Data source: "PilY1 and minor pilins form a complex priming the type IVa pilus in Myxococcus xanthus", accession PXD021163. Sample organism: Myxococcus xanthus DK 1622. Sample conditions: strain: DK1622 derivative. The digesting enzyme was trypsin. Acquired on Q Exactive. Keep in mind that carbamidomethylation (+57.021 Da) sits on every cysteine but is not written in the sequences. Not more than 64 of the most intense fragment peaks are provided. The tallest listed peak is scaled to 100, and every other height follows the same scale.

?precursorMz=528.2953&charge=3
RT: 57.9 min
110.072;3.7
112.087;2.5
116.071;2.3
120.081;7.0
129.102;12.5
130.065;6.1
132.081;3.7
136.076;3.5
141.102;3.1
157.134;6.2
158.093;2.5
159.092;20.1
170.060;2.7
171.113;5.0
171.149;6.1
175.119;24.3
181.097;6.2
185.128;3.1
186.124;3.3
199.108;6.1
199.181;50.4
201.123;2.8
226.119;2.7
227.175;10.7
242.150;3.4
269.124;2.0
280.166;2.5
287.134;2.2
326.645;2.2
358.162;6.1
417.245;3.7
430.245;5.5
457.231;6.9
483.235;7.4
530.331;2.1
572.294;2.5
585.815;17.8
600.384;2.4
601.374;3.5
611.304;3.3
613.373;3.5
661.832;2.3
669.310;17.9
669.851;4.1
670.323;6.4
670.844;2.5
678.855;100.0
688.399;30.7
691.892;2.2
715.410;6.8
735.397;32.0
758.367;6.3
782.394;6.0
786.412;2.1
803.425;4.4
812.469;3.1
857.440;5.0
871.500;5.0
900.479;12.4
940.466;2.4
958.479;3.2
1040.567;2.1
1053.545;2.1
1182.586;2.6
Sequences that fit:
* ILWNRPN(+0.98)SALLER: 99%
Modifications: deamidation on N7 | Chemical formula: C71H115N21O20 | Explained intensity: 63% | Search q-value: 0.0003 | From protein: Tryptophan halogenase (MXAN_1285, Q1DCT1) | Residues: 557-569 | Organism: Myxococcus xanthus | Observed mass: 1581.864 Da
Peak labels:
110.072;3.7 [none]
112.087;2.5 [immonium R-NH3]
116.071;2.3 [none]
120.081;7.0 [none]
129.102;12.5 [none]
130.065;6.1 [none]
132.081;3.7 [none]
136.076;3.5 [none]
141.102;3.1 [none]
157.134;6.2 [int. AL-CO]
158.093;2.5 [y1-NH3]
159.092;20.1 [immonium W]
170.060;2.7 [none]
171.113;5.0 [none]
171.149;6.1 [none]
175.119;24.3 [y1]
181.097;6.2 [none]
185.128;3.1 [int. AL]
186.124;3.3 [none]
199.108;6.1 [none]
199.181;50.4 [a2]
201.123;2.8 [none]
226.119;2.7 [none]
227.175;10.7 [b2]
242.150;3.4 [none]
269.124;2.0 [none]
280.166;2.5 [none]
287.134;2.2 [y2-NH3]
326.645;2.2 [none]
358.162;6.1 [none]
417.245;3.7 [y3]
430.245;5.5 [none]
457.231;6.9 [int. WNR]
483.235;7.4 [none]
530.331;2.1 [y4]
572.294;2.5 [none]
585.815;17.8 [y10++]
600.384;2.4 [none]
601.374;3.5 [none]
611.304;3.3 [none]
613.373;3.5 [none]
661.832;2.3 [none]
669.310;17.9 [none]
669.851;4.1 [y11-H2O++]
670.323;6.4 [none]
670.844;2.5 [none]
678.855;100.0 [y11++]
688.399;30.7 [y6]
691.892;2.2 [none]
715.410;6.8 [none]
735.397;32.0 [y12++]
758.367;6.3 [none]
782.394;6.0 [none]
786.412;2.1 [none]
803.425;4.4 [y7]
812.469;3.1 [none]
857.440;5.0 [none]
871.500;5.0 [none]
900.479;12.4 [y8]
940.466;2.4 [none]
958.479;3.2 [none]
1040.567;2.1 [none]
1053.545;2.1 [b9]
1182.586;2.6 [none]